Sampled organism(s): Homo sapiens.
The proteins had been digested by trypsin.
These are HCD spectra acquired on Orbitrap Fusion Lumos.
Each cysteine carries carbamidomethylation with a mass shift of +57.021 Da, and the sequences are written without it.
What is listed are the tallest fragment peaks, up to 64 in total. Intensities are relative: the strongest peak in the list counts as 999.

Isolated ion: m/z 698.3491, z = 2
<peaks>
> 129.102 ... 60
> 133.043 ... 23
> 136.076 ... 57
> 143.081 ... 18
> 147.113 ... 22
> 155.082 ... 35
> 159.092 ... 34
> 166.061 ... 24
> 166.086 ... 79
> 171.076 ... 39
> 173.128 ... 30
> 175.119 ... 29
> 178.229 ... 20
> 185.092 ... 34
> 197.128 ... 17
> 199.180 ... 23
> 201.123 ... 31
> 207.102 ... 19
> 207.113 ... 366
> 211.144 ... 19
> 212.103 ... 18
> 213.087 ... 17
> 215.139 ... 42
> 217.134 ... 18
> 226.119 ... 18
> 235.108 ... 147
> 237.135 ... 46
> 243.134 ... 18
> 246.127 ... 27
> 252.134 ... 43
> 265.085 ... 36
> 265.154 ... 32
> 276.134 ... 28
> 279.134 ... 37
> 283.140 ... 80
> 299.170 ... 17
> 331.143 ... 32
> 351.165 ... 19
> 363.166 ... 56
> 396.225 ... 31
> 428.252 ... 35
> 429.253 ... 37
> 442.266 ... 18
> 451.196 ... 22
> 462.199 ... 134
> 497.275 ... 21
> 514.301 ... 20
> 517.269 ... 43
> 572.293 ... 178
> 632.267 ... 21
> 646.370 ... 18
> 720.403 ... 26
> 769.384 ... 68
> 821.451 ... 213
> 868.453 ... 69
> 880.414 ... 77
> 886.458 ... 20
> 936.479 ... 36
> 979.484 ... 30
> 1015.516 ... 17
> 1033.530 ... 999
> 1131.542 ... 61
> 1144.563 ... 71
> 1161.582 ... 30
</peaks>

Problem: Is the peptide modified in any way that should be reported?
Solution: None to report.

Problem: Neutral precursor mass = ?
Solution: That works out to 1394.684 Da: (m/z − 1.00728) × 2.

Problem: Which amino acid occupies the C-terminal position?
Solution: Phenylalanine, i.e. F.

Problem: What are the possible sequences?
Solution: {"SFQPDTGRIEVF": 0.99}

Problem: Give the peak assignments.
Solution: 166.086 y1 | 265.154 y2 | 720.403 y6 | 821.451 y7 | 936.479 y8 | 1033.530 y9 | 517.269 y9^2+ | 1161.582 y10 | 235.108 b2 | 363.166 b3 | 1131.542 b10 | 1015.516 y9-H2O | 1144.563 y10-NH3 | 572.293 y10-H2O^2+ | 207.113 a2 | 185.092 int PD-CO | 213.087 int PD | 215.139 int IE-CO | 226.119 int QP | 243.134 int IE | 276.134 int FQ

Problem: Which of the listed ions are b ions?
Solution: b2, b3 and b10.

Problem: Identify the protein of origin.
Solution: Pyruvate carboxylase, mitochondrial (PC, P11498), residues 386 to 397.